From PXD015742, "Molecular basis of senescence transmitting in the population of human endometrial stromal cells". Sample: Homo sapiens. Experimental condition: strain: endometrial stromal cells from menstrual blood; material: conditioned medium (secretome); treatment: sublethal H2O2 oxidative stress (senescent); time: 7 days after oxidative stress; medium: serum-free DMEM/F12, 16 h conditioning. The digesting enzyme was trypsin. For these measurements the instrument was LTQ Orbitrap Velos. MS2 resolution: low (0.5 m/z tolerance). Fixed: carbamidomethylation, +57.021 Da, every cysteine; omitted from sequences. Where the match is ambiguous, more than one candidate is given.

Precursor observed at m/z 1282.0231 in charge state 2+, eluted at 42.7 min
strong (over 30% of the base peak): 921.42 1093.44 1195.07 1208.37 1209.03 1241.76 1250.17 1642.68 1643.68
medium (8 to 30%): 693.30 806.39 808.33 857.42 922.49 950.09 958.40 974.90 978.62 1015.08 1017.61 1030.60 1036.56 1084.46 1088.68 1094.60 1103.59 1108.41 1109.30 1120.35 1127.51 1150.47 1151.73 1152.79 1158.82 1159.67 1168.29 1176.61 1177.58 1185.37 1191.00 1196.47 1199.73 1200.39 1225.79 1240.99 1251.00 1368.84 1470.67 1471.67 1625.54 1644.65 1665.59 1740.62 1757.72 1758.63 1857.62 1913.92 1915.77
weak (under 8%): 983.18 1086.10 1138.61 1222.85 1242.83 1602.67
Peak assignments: 806.39 (b7), 921.42 (b8), 922.49 (b8 iso1), 1015.08 (b17²⁺), 1093.44 (b10), 1094.60 (b10 iso1), 1208.37 (b21²⁺), 1225.79 (y21²⁺), 1470.67 (y12), 1471.67 (y12 iso1), 1642.68 (y14), 1643.68 (y14 iso1), 1665.59 (b14), 1757.72 (y15), 1758.63 (y15 iso1), 1913.92 (b16)
Best hit: LPGM(ox)EYVDGDFQCHTFDSSNVE
Confidence: firm
Error: +0.0 ppm
Cleavages seen: 8 of 21
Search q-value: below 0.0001
Protein match: Insulin-like growth factor-binding protein 5 (IGFBP5, P24593)
Location: 251-272
Measured neutral mass: 2562.032 Da